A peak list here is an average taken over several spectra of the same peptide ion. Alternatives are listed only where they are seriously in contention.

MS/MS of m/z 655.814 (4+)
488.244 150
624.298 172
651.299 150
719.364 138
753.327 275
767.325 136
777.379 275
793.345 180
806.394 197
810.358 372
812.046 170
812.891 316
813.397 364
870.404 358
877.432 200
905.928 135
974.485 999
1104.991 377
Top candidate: WPKPDADADADVDHLPASDC[+57.0215]AIIK
Match confidence: 0.99
Other possibilities: nothing close
Molecular formula: C114H174N30O39S
Calculated mass: 2619.2275 Da
Bonds covered: 12 of 23
Order not shown by the fragments: P2-K3, P4-D5, A6-D7, D11-H14, D19-K24
What each peak is: 719.364 y6+, 806.394 y7+, 877.432 y8+, 974.485 y9+, 777.379 y14++, 812.891 y15++, 870.404 y16++, 905.928 y17++, 1104.991 y21++, 812.046 y23+++, 624.298 b5+, 810.358 b7+, 767.325 b14++, 793.345 b7-NH3+, 651.299 prec-H2O++++, 813.397 y15++ M+1

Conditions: The material is from Zea mays. Fragmentation: CID.